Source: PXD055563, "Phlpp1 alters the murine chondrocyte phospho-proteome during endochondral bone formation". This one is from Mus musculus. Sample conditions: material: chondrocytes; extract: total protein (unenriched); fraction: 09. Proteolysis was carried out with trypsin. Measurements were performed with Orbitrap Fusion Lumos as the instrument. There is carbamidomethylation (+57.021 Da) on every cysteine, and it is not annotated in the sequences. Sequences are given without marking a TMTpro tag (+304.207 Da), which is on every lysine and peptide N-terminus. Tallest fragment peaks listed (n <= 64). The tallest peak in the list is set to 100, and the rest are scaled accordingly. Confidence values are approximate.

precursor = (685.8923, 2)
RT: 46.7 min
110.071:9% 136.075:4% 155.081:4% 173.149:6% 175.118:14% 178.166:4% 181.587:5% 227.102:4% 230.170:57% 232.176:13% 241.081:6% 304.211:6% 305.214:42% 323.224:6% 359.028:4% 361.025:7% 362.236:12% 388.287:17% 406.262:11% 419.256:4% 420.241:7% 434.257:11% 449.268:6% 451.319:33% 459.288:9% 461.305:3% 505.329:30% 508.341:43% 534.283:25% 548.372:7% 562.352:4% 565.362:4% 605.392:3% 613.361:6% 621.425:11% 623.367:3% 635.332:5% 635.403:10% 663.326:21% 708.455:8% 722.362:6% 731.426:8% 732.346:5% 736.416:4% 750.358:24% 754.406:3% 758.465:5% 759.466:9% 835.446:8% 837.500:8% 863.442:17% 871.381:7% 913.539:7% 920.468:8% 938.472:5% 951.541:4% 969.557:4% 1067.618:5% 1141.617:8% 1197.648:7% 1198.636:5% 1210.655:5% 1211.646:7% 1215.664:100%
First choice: GGDESIGK, 0.99
Precursor mass error: +0.2 ppm
Explained intensity: 37%
Bond coverage: 7 of 7
Species: Mus musculus
Ion assignments:
305.21: whole tag
362.24: b1
419.26: b2
451.32: y1
508.34: y2
534.28: b3
621.43: y3
635.33: a4
663.33: b4
708.46: y4
722.36: a5
732.35: b5-H2O
750.36: b5
835.45: a6
837.50: y5
863.44: b6
920.47: b7